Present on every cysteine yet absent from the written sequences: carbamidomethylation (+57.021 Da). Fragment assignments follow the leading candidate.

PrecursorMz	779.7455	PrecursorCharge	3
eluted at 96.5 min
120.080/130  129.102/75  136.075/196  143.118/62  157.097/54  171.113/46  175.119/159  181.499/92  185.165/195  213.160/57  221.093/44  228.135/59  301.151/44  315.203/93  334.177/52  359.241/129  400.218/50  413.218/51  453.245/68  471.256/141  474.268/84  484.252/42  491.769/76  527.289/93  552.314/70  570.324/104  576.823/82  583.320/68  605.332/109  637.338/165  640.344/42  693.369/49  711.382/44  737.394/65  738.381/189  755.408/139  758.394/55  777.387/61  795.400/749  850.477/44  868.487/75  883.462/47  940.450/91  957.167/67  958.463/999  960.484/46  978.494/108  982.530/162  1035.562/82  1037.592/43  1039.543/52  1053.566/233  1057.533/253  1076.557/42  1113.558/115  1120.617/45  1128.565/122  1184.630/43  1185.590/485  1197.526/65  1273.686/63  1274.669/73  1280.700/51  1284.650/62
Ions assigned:
| m/z | ion |
|---|---|
| 958.463 | y8 |
| 795.400 | y7 |
| 1185.590 | y11 |
| 1057.533 | y9 |
| 1053.566 | b14 |
| 136.075 | immonium Y |
| 738.381 | y6 |
| 637.338 | y5 |
| 982.530 | b13 |
| 175.119 | y1 |
| 471.256 | b6 |
| 755.408 | b10 |
| 359.241 | y3 |
| 1128.565 | y10 |
| 570.324 | b7 |
| 940.450 | y8-H2O |
| 474.268 | y4 |
| 1035.562 | b14-H2O |
| 129.102 | internal-VG-CO |
| 868.487 | b11 |
| 552.314 | b7-H2O |
| 453.245 | b6-H2O |
| 737.394 | b10-H2O |
| 143.118 | a2 |
| 1284.650 | y12 |
| 777.387 | y7-H2O |
| 228.135 | internal-AVG |
| 157.097 | internal-VG |
| 334.177 | internal-AVY |
| 1280.700 | b17 |
| 400.218 | b5 |
| 171.113 | b2 |
| 850.477 | b11-H2O |
| 221.093 | internal-YG |
| 301.151 | internal-ATGA |
Ranking:
1. VATGAAVGGAIGGAVGAVYGTYDAIR	firm
Modifications: none
Molecular formula: C103H165N29O33
Monoisotopic mass: 2336.2125 Da
Explained intensity: 72%
Bond coverage: 18 of 25
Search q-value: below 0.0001
Species: Pisum sativum

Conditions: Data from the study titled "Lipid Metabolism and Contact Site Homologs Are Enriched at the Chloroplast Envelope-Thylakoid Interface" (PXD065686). The biological source of the sample is Lathyrus oleraceus. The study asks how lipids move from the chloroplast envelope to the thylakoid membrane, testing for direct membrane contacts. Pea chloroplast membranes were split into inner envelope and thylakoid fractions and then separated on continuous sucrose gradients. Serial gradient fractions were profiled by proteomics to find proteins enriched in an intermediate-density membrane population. Sample details: material: chloroplast membrane fraction; extract: sucrose gradient membrane fraction, in-gel tryptic digest. Proteins were cut into peptides with trypsin. For these measurements the instrument was Orbitrap Eclipse.